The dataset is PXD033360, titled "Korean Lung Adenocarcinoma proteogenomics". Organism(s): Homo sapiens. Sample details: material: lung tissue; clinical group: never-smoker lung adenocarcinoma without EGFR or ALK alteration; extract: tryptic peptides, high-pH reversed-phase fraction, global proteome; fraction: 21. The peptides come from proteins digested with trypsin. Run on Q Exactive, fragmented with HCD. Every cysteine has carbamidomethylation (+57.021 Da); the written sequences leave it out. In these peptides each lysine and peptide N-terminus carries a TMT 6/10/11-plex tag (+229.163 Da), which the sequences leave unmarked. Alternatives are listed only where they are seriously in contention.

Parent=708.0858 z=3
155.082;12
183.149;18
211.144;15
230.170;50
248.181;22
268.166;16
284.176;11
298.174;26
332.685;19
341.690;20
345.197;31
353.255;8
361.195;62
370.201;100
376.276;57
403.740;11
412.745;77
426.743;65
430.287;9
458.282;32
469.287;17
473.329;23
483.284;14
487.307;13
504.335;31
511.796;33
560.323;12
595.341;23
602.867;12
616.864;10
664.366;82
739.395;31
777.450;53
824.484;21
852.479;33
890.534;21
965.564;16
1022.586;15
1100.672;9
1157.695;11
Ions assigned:
ion	m/z
y1+ +K	376.276
y2+ +Q	504.335
y3+ +C	664.366
y3++	332.685
y4+ +I	777.450
y5+ +L	890.534
y7+ +PL	1100.672
y8+ +G	1157.695
b1+ +D	345.197
b2+ +I	458.282
b3+ +H	595.341
b3++	298.174
b4++ +S	341.690
b5+ +G	739.395
b5++	370.201
b6+ +L	852.479
b6++	426.743
b7+ +I	965.564
b7++	483.284
b8+ +G	1022.586
b8++	511.796
b9++ +P	560.323
b10++ +L	616.864
y2-NH3+	487.307
y13-NH3++	824.484
b5-H2O++	361.195
a2+	430.287
internal GP	155.082
internal PL-CO	183.149
internal PL	211.144
internal IGP	268.166
cleaved tag	230.170
Matches:
1) DIHSGLIGPLLICQK (confident)
PTMs: only the fixed ones; Chemical formula: C90[13C]8H166N22[15N]2O25S; Theoretical neutral mass: 2121.2386 Da; Precursor error: -1.4 ppm; Intensity explained: 84%; Bonds covered: 14 of 14; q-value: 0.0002; Precursor neutral mass: 2121.236 Da